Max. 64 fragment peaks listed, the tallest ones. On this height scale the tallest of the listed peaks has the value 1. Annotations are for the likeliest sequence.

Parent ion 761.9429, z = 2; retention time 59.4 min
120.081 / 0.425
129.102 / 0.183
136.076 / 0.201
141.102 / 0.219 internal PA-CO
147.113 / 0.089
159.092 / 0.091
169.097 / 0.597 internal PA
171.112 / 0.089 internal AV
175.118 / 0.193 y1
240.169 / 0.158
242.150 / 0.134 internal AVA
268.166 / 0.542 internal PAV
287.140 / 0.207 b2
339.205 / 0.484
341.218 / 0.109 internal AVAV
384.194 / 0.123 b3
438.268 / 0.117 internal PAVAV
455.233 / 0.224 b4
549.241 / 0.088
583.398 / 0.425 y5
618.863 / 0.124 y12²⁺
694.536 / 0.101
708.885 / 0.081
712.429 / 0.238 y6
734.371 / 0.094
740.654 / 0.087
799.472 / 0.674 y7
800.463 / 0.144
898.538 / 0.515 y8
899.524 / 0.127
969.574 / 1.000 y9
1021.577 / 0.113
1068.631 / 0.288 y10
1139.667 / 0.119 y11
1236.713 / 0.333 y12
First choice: (ac)-MLPAVAVSEPVVLR [99%]
PTMs: acetylation on the N-terminus
Calculated mass: 1521.8589 Da
Precursor mass error: +8.1 ppm

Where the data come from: The sample was prepared from Homo sapiens. Cleavage enzyme: trypsin. The instrument was LTQ Orbitrap, and the fragmentation method was HCD.